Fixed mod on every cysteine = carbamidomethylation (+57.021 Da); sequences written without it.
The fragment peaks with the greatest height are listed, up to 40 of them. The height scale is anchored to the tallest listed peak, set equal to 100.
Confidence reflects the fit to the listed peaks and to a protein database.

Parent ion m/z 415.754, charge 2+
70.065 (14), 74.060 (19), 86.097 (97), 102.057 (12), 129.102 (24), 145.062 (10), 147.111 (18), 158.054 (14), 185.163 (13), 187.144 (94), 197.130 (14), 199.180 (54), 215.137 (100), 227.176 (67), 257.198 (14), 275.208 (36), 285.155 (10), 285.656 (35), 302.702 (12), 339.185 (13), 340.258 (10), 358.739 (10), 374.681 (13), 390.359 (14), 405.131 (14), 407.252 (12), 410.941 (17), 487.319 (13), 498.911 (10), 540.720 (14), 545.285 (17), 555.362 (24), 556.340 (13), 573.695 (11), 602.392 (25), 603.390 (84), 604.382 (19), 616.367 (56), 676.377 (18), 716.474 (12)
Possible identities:
  TLEIVQK, fairly high, 95%
Share of listed intensity explained: 42%; Bond coverage: 4 of 6; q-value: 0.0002; Neutral mass: 829.493 Da
Ion assignments:
70.065 14 none
74.060 19 a1
86.097 97 Imm-L/I
102.057 12 none
129.102 24 y1-H2O
145.062 10 none
147.111 18 y1
158.054 14 none
185.163 13 none
187.144 94 a2
197.130 14 b2-H2O
199.180 54 none
215.137 100 b2
227.176 67 none
257.198 14 none
275.208 36 none
285.155 10 none
285.656 35 none
302.702 12 none
339.185 13 none
340.258 10 none
358.739 10 none
374.681 13 none
390.359 14 none
405.131 14 none
407.252 12 none
410.941 17 none
487.319 13 y4
498.911 10 none
540.720 14 none
545.285 17 none
555.362 24 none
556.340 13 b5
573.695 11 none
602.392 25 none
603.390 84 none
604.382 19 none
616.367 56 y5
676.377 18 none
716.474 12 none

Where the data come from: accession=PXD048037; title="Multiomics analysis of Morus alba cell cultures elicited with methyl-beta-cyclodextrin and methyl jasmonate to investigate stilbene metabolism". The origin of the sample is Morus alba. Sample details: material: suspension culture cells; extract: total protein, phenol extraction, tryptic digest; time: 48 h. Cleavage enzyme: trypsin. Peptides were fragmented with CID and the spectra were recorded on 6550 iFunnel Q-TOF LC/MS.